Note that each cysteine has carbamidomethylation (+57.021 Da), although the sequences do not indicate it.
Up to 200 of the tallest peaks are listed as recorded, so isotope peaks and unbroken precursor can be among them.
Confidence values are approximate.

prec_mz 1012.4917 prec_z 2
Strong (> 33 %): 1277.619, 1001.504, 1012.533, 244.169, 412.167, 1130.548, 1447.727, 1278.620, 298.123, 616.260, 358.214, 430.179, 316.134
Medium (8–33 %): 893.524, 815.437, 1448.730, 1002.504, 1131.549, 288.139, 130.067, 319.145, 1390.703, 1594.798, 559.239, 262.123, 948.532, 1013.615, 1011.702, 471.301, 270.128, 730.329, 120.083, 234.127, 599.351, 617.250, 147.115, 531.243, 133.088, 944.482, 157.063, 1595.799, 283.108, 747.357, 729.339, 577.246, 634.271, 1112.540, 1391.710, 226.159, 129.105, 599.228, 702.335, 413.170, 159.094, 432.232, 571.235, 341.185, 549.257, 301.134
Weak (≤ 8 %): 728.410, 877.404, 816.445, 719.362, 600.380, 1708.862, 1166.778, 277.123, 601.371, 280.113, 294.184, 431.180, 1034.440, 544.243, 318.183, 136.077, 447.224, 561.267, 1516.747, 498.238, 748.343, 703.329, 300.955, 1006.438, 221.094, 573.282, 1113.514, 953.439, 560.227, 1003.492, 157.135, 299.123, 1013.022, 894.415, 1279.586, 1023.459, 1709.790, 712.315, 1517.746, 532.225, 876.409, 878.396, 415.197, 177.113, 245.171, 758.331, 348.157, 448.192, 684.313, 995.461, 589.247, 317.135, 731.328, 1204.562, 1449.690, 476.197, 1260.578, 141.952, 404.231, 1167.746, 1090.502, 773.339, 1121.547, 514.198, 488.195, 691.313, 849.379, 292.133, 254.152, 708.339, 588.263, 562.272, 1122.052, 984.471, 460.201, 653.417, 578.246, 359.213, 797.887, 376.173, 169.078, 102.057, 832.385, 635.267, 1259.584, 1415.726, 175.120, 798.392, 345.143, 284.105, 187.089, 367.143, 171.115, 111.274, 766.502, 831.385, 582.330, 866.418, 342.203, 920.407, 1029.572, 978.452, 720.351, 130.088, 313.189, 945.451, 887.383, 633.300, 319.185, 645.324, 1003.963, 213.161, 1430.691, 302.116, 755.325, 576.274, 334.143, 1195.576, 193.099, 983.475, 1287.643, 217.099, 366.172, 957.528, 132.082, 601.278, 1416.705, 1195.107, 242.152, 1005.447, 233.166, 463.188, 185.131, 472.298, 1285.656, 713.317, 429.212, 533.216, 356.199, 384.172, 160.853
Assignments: a1 102.057; imm F 120.083; y1-H2O 129.105; y1-NH3 130.088; y1 147.115; imm W 159.094; int(GL) 171.115; y2-H2O 226.159; int(NF-CO) 234.127; int(QL) 242.152; y2 244.169; y2 iso1 245.171; int(NF) 262.123; int(FE) 277.123; a2 288.139; b2-H2O 298.123; b2-H2O iso1 299.123; int(WN) 301.134; b2 316.134; b2 iso1 317.135; int(FGL) 318.183; int(NFG) 319.145; int(FEG) 334.143; y3-NH3 341.185; int(SEQ) 345.143; int(QLN) 356.199; y3 358.214; b3-H2O 412.167; b3-H2O iso1 413.170; b3 430.179; b3 iso1 431.180; int(NFGL) 432.232; int(FEGE) 463.188; y4 471.301; a4 549.257; b4-H2O 559.239; b4-NH3 560.227; b4 577.246; b4 iso1 578.246; y5-NH3 582.330; b5-H2O 616.260; b5-NH3 617.250; b5 634.271; a6 719.362; y6 728.410; b6-H2O 729.339; b6-NH3 730.329; b6-NH3 iso1 731.328; b6 747.357; y7 815.437; y7 iso1 816.445; b7-H2O 876.409; b7-NH3 877.404; y8 944.482; y9-NH3 984.471; y9 1001.504; y9 iso1 1002.504; b8-NH3 1006.438; y10-H2O 1112.540; y10-NH3 1113.514; y10 1130.548; y10 iso1 1131.549; y11 1277.619; y11 iso1 1278.620; y12 1390.703; y12 iso1 1391.710; y13-NH3 1430.691; y13 1447.727; y13 iso1 1448.730; y14 1594.798; y14 iso1 1595.799
Likeliest peptide: EWNFGLFEGESEQLNPK
Match confidence: 0.99
Runners-up: -
PTMs: none | Chemical formula: C92H130N22O30 | Cleavages seen: 14 of 16 | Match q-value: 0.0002 | Species: Brochothrix thermosphacta | Precursor neutral mass: 2022.969 Da

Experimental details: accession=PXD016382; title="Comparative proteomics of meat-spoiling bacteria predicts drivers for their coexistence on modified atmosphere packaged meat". Recorded for this sample: material: bacterial cells; medium: meat simulation medium; time: exponential growth phase. Proteins were proteolysed with trypsin. These are HCD spectra acquired on Q Exactive HF-X.